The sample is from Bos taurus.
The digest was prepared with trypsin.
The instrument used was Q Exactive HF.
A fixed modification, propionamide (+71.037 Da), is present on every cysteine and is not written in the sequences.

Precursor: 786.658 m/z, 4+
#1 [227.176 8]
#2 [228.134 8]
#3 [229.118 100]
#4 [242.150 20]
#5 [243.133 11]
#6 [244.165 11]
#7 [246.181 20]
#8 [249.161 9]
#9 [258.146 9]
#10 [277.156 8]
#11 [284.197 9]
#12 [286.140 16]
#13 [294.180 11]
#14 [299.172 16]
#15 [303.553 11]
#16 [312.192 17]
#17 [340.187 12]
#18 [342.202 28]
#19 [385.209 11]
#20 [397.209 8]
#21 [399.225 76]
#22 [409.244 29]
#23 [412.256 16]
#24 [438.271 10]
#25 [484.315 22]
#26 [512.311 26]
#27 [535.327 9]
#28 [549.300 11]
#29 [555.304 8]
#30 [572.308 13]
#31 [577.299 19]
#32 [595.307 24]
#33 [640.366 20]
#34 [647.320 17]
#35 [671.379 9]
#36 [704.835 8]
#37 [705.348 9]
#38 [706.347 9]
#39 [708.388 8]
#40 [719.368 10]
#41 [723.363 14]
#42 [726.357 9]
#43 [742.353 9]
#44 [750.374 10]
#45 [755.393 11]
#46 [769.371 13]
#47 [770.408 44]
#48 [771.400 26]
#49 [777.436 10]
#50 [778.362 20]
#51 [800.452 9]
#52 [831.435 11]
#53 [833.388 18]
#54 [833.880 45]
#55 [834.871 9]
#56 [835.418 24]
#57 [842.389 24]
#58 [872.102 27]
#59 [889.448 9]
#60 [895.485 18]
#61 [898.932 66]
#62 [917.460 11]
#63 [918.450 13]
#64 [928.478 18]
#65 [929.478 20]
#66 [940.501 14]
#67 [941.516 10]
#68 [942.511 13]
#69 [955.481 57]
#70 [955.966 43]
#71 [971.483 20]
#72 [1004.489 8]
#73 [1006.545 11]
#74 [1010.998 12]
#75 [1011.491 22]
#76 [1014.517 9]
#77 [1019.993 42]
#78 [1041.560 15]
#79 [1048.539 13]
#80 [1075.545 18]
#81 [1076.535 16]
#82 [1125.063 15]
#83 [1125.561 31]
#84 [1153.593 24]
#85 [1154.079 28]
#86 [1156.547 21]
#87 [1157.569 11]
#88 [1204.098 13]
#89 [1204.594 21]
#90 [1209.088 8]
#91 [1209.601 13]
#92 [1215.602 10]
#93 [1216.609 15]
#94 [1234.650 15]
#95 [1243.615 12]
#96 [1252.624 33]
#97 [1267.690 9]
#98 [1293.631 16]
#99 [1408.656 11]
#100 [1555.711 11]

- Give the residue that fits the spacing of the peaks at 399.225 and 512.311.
  The gap is 113.086, which matches leucine or isoleucine (L/I), residue mass 113.084.

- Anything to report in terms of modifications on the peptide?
  No, there is none to report.

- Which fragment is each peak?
  y2 +VK (246.181), y3 +Y (409.244), y4 +Y (572.308), y6 +PT (770.408), y8 +SN (971.483), y10 +GQ (1156.547), y11 +H (1293.631), y11++ (647.320), y12 +D (1408.656), y12++ (704.835), y13 +F (1555.711), y13++ (778.362), y14++ +Q (842.389), y15++ +L (898.932), y16++ +L (955.481), y17++ +E (1019.993), y18++ +L (1076.535), y19++ +P (1125.063), y19+++ (750.374), y20++ +G (1153.593), y21++ +T (1204.098), y22++ +P (1252.624), y22+++ (835.418), b2 +DL (229.118), b3 +L (342.202), b4 +G (399.225), b5 +I (512.311), b6 +Q (640.366), b9 +PTG (895.485), b12 +PLE (1234.650), y14-H2O++ (833.388), y14-NH3++ (833.880), y17-H2O++ (1010.998), y17-NH3++ (1011.491), y22-H2O++ (1243.615), b19-NH3++ (1014.517), a5 (484.315), p+++ (1048.539), internal LL (227.176), internal IQ (242.150), internal LE (243.133), internal LLG (284.197), internal GIQ (299.172), internal PLE (340.187), internal GPLE (397.209), internal LGIQ (412.256), internal PTGPLE (595.307), y19++ 13C (1125.561), y21++ 13C (1204.594)

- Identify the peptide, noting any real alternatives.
  DLLGIQPTGPLELLQFDHGQSNPTYYVK
Confidence: confident

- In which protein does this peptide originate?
  Acyl-CoA dehydrogenase family member 10 (LOC511425, A0AAA9TJ26), residues 342 to 369.

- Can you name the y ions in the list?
  y2, y3, y4, y6, y8, y10, y11, y12, y13, y14, y15, y16, y17, y18, y19, y20, y21 and y22.

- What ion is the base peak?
  m/z 229.118 corresponds to b2, i.e. the first 2 residues (DL), charge 1+.